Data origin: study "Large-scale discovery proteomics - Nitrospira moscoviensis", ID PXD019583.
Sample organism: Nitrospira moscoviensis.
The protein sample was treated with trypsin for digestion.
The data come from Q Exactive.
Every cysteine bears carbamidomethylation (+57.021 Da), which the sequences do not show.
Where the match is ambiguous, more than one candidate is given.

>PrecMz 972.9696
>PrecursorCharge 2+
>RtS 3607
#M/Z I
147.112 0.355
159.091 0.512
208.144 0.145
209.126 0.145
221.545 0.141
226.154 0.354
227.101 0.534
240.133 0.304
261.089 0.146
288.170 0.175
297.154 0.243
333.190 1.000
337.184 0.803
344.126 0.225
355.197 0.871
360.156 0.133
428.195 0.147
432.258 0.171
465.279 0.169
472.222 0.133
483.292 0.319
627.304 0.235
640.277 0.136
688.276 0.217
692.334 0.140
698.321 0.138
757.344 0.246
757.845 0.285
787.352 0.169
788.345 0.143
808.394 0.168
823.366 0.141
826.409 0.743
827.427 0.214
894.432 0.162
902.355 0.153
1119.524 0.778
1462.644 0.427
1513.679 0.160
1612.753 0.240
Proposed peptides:
1. KPEKPMDPQAMMEVWK (90%)
2. PKEKPMDPQAMMEVWK (5%)
Formula: C86H137N21O24S3; Precursor mass error: -3.1 ppm; Share of listed intensity explained: 87%; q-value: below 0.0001; Species: Nitrospira moscoviensis; Order taken from the database: K1-P2, P5-D7, P8-M11, M12-E13
Peak annotations for the first candidate:
y1	147.112
imm(W)	159.091
b2-H2O	208.144
b2-NH3	209.126
b2	226.154
int. PE	227.101
int. ME	261.089
int. PQA	297.154
y2	333.190
b3-H2O	337.184
int. PMD	344.126
b3	355.197
int. MEV	360.156
int. PQAM	428.195
y3	432.258
b4-H2O	465.279
int. KPMD	472.222
b4	483.292
b11++	627.304
int. PMDPQA	640.277
int. PQAMME	688.276
y5	692.334
b13++	757.344
b13++ iso1	757.845
y13-NH3++	787.352
b7-H2O	808.394
b7	826.409
y9	1119.524
y12	1462.644
b13	1513.679
b14	1612.753